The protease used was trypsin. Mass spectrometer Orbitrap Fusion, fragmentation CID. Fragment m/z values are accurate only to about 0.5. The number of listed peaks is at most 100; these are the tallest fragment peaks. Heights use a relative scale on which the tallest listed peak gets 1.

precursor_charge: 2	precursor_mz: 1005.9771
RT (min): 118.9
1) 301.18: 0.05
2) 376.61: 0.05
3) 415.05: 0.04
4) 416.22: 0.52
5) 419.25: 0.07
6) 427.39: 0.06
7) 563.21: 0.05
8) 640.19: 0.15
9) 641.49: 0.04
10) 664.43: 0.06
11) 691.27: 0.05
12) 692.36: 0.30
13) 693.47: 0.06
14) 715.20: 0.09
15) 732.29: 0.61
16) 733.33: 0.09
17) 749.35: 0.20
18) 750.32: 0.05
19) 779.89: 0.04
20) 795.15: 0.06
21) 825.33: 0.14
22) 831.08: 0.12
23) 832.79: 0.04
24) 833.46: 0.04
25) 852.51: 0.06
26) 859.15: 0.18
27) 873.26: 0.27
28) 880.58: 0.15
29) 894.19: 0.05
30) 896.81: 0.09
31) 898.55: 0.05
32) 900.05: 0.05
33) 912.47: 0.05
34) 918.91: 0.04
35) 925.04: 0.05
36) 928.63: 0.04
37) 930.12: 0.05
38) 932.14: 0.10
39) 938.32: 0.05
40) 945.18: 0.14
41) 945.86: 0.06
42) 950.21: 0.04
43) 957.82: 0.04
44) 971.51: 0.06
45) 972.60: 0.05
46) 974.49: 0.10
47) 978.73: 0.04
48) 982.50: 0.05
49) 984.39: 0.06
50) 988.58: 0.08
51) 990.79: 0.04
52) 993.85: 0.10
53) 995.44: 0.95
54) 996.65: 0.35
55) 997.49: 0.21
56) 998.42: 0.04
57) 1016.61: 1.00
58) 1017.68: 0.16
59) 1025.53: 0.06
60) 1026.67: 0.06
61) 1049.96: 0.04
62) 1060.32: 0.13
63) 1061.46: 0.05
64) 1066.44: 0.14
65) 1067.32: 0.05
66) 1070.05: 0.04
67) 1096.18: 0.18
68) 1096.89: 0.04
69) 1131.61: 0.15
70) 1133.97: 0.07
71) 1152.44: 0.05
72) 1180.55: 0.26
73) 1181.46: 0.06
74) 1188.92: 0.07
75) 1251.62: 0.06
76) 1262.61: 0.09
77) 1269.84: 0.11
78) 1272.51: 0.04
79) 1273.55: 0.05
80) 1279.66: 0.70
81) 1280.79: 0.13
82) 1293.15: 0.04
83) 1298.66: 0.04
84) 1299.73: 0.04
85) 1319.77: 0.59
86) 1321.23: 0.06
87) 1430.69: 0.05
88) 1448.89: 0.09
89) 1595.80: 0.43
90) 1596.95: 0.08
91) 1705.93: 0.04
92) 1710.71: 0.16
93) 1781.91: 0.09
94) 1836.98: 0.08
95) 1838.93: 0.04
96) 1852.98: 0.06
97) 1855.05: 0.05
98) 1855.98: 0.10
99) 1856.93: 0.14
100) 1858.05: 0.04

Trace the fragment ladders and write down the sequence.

The uncharged mass of the precursor at m/z 1005.9771 (2+) is 2009.940 Da.

y ions: C-terminus first, starting mass water plus a proton (19.018):
y ion 419.25: +400.23 = a gap, not read here
y ion 732.29: +313.04 = a gap, not read here
y ion 1016.61: +284.32 = a gap consistent with F + H, or H + M(+15.99), or Q + R
y ion 1131.61: +115.00 = D
y ion 1262.61: +131.00 = M
y ion 1319.77: +57.16 = G
y ion 1448.89: +129.12 = E
y ion 1595.80: +146.91 = F
y ion 1710.71: +114.91 = D
Last y ion to MH+: 300.24 = A with the terminal +229.16

Beginning at a proton (1.007), read the b ions from the N-terminus:
b1 301.18: +300.17 = A with the terminal +229.16
b2 416.22: +115.04 = D
b3 563.21: +146.99 = F
b4 692.36: +129.15 = E
b5 749.35: +56.99 = G
b6 880.58: +131.23 = M
b7 995.44: +114.86 = D
b8 1066.44: +71.00 = A
b9 1180.55: +114.11 = N
b10 1279.66: +99.11 = V
b ion 1705.93: +426.27 = a gap, not read here
b ion 1836.98: +131.05 = M
From the end of the b ladder to the whole peptide (MH+, less water): 155.96 = R

The complement of y 419.25 lies 113.23 from b 1705.93: L/I

Partial sequence: (tmt)-ADFEGMDANV[313.04]LMR. Mass does not tell L from I, so L stands for either.

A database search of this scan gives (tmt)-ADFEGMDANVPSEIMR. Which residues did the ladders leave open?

PSE accounts for the 313.04 gap (calc. 313.127).
Whole peptide: calculated 2009.939 Da, measured 2009.940.

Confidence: confident
Peak labels: 301.18 b1+, 416.22 b2+, 419.25 y3+, 563.21 b3+, 664.43 a4+, 692.36 b4+, 693.47 b4+ M+1, 732.29 y6+, 733.33 y6+ M+1, 749.35 b5+, 750.32 b5+ M+1, 852.51 a6+, 880.58 b6+, 995.44 b7+, 1016.61 y9+, 1017.68 y9+ M+1, 1066.44 b8+, 1067.32 b8+ M+1, 1131.61 y10+, 1180.55 b9+, 1181.46 b9+ M+1, 1251.62 a10+, 1262.61 y11+, 1279.66 b10+, 1280.79 b10+ M+1, 1319.77 y12+, 1430.69 y13-H2O+, 1448.89 y13+, 1595.80 y14+, 1596.95 y14+ M+1, 1705.93 b14+, 1710.71 y15+, 1836.98 b15+